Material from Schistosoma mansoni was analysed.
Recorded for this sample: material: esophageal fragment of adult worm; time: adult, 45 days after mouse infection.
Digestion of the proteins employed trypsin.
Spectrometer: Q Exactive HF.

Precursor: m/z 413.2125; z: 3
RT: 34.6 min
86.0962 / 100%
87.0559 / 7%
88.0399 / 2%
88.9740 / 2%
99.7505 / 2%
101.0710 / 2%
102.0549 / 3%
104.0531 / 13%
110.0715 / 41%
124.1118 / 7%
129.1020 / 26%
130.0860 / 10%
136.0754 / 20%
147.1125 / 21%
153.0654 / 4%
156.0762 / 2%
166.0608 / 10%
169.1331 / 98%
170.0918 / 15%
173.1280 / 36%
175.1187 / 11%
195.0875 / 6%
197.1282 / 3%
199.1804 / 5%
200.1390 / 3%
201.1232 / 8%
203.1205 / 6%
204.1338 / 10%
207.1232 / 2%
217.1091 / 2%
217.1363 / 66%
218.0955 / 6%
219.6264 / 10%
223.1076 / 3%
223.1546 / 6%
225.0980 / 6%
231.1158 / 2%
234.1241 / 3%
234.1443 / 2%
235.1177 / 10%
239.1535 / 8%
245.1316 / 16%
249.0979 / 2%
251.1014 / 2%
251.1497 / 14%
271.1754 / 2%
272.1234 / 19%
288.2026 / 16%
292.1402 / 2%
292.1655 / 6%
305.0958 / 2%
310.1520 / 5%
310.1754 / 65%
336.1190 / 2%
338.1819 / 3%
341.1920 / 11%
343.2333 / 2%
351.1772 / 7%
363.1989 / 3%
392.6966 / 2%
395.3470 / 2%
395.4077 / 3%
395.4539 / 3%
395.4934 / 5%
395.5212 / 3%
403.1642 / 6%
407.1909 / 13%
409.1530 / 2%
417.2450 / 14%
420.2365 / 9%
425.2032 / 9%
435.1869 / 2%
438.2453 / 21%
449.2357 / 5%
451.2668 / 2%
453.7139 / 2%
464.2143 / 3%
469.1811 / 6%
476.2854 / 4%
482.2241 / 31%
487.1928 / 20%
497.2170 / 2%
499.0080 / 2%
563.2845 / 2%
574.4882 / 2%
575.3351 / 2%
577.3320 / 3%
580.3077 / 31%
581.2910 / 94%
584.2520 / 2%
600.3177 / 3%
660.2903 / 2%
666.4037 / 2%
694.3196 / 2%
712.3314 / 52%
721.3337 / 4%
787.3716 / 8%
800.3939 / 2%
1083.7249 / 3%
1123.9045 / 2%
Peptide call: SLIHSFDPHGK
ID confidence: very likely
Theoretical neutral mass: 1236.6251 Da | Error: -7.6 ppm | Share of listed intensity explained: 30% | Bonds covered: 6 of 10 | Neutral mass: 1236.616 Da
Peak annotations:
86.0962	immonium L/I
88.0399	immonium D
110.0715	immonium H
129.1020	y1-18
130.0860	y1-17
147.1125	y1
173.1280	a2
201.1232	b2
204.1338	y2
219.6264	y4^2
292.1402	int. PHG
338.1819	int. IHS
341.1920	y3
420.2365	y4-18
438.2453	y4
451.2668	b4
453.7139	y8-18^2
487.1928	int. HSFD
497.2170	int. FDPH
787.3716	y7
800.3939	b7
Looks chimeric with: LMVGDYK (2+), giving b2 245.1316, y2 310.1754, y3 425.2032, y4 482.2241, y5 581.2910, y6 712.3314